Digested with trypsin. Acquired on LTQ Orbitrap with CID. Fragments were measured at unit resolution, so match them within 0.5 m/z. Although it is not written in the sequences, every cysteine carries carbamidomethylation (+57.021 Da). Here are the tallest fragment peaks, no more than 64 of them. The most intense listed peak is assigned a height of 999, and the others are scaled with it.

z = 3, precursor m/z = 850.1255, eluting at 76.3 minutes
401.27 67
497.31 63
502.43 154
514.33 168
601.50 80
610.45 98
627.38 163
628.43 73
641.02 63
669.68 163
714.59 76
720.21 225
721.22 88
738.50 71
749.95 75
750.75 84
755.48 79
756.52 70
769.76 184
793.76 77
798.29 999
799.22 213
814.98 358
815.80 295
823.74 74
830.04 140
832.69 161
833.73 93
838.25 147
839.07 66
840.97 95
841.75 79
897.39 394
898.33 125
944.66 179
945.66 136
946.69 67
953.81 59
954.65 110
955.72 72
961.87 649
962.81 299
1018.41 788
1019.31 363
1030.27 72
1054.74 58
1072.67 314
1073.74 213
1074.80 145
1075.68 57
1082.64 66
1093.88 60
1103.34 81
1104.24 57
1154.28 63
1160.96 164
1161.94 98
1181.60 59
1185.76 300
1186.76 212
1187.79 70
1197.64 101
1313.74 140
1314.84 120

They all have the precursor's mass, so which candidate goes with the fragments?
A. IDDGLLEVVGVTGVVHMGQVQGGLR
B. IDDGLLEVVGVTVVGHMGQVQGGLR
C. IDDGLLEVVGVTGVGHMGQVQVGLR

Result: A, IDDGLLEVVGVTGVVHMGQVQGGLR. Matching b and y ions: 21 for A, 19 for B and 19 for C.

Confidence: secure
What each peak is: 401.27 b4, 514.33 b5, 627.38 b6, 628.43 b6 13C, 641.02 y12²⁺, 669.68 y13²⁺, 720.21 y14²⁺, 738.50 b7-H2O, 769.76 y15²⁺, 798.29 y16²⁺, 897.39 y18²⁺, 954.65 b9, 955.72 b9 13C, 961.87 y19²⁺, 1018.41 y20²⁺, 1103.34 y22²⁺, 1160.96 y23²⁺, 1181.60 y11